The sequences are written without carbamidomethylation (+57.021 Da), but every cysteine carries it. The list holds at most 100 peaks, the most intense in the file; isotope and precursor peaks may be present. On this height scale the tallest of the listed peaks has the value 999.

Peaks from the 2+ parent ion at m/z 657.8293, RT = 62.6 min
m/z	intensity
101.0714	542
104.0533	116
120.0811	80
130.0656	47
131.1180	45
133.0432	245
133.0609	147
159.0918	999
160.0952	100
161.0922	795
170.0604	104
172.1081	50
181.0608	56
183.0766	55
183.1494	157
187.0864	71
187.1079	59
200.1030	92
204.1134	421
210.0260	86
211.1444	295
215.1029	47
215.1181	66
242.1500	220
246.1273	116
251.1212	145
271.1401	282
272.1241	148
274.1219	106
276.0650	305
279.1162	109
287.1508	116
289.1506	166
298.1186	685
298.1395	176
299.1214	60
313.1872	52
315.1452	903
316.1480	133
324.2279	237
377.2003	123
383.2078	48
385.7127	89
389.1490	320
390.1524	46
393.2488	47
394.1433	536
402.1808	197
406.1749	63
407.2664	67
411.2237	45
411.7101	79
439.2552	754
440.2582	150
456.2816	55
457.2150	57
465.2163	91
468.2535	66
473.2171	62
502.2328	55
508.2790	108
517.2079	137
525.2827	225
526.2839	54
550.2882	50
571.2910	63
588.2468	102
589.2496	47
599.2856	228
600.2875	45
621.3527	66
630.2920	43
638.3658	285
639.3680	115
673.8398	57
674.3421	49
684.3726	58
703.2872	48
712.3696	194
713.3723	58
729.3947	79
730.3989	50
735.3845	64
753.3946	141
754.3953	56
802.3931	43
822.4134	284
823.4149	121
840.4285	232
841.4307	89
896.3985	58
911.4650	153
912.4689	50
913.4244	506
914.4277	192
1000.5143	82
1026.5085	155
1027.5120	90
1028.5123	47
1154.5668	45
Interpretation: WQPLLDCLQAA
Confidence: high
Formula: C59H91N15O17S; Calculated mass: 1313.6438 Da; Matched intensity: 61%; Backbone bonds with an ion: 7 of 10; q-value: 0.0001; Protein match: NAD(P)H-quinone oxidoreductase subunit N (ndhN, P74069); Species: Synechocystis sp.; Precursor neutral mass: 1313.644 Da; Residues whose order the peaks leave open: W1-Q2, P3-L4
Matched peaks:
m/z 101.0714: immonium Q
m/z 133.0432: immonium C(cam)
m/z 159.0918: immonium W
m/z 160.0952: immonium W+i
m/z 161.0922: y2
m/z 271.1401: y3-H2O
m/z 272.1241: y3-NH3
m/z 287.1508: a2
m/z 289.1506: y3
m/z 298.1186: b2-NH3
m/z 299.1214: b2-NH3+i
m/z 313.1872: internal LQA
m/z 315.1452: b2
m/z 316.1480: b2+i
m/z 324.2279: internal PLL
m/z 389.1490: internal LDC
m/z 390.1524: internal LDC+i
m/z 402.1808: internal CLQ
m/z 439.2552: internal PLLD
m/z 440.2582: internal PLLD+i
m/z 473.2171: internal CLQA
m/z 502.2328: internal LLDC
m/z 517.2079: internal DCLQ
m/z 525.2827: b4
m/z 526.2839: b4+i
m/z 599.2856: internal PLLDC
m/z 600.2875: internal PLLDC+i
m/z 638.3658: b5
m/z 639.3680: b5+i
m/z 712.3696: internal PLLDCL
m/z 713.3723: internal PLLDCL+i
m/z 735.3845: b6-H2O
m/z 753.3946: b6
m/z 754.3953: b6+i
m/z 896.3985: b7-NH3
m/z 913.4244: b7
m/z 914.4277: b7+i
m/z 1000.5143: y9
m/z 1026.5085: b8
m/z 1027.5120: b8+i
m/z 1028.5123: b8+2i
m/z 1154.5668: b9

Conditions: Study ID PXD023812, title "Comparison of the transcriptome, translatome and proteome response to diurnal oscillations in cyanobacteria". Source organism: Synechocystis sp. PCC 6803 substr. GT-I. Recorded for this sample: strain: PCC 6803 substrain GT-I; material: cells; medium: BG-11; setting: turbidostat photobioreactor, artificial day-night light regime, 7% CO2. Protease: trypsin. Acquisition: HCD on Q Exactive HF.